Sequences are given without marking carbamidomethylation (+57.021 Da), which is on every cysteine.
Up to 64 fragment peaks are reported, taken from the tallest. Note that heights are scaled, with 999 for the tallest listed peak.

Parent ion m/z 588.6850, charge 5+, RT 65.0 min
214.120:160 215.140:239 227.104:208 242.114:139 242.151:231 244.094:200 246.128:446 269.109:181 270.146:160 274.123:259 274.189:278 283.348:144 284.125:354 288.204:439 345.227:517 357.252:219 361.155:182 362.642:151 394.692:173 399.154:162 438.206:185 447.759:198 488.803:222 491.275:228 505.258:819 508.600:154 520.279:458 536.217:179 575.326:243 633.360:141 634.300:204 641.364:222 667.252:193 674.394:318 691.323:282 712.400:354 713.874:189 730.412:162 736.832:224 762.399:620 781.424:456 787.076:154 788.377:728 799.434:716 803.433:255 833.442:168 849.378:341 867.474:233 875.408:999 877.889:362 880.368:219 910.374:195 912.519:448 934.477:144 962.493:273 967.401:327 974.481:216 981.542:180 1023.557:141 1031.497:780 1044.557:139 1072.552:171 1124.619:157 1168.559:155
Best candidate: TSGKPVAASLCIGPEGDMHGVSPGECAVR (prob. 0.99)
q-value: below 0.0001
Residues whose order the peaks leave open: T1-A7, P14-M18, V28-R29
Peak identities:
| m/z | ion |
|---|---|
| 227.10 | internal PE |
| 242.11 | internal SPG |
| 242.15 | internal VAA |
| 246.13 | internal LC-CO |
| 269.11 | internal MH |
| 274.12 | internal LC |
| 274.19 | y2+ |
| 284.13 | internal GPE |
| 345.23 | y3+ |
| 361.16 | internal SLC |
| 394.69 | y7++ |
| 399.15 | internal PEGD |
| 438.21 | y8++ |
| 447.76 | b10-H2O++ |
| 505.26 | y4+ |
| 634.30 | y5+ |
| 641.36 | b7+ |
| 667.25 | internal PEGDMH |
| 691.32 | y6+ |
| 712.40 | b8+ |
| 781.42 | b9-H2O+ |
| 788.38 | y7+ |
| 799.43 | b9+ |
| 849.38 | y16++ |
| 875.41 | y8+ |
| 877.89 | y17++ |
| 912.52 | b10+ |
| 974.48 | y9+ |
| 1031.50 | y10+ |
| 1044.56 | a11+ |
| 1072.55 | b11+ |
| 1168.56 | y11+ |

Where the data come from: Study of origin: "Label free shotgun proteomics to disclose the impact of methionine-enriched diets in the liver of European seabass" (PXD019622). This sample is of Dicentrarchus labrax origin. Sample details: material: liver; time: 85 days of feeding. enzyme=trypsin. Instrument used: Q Exactive.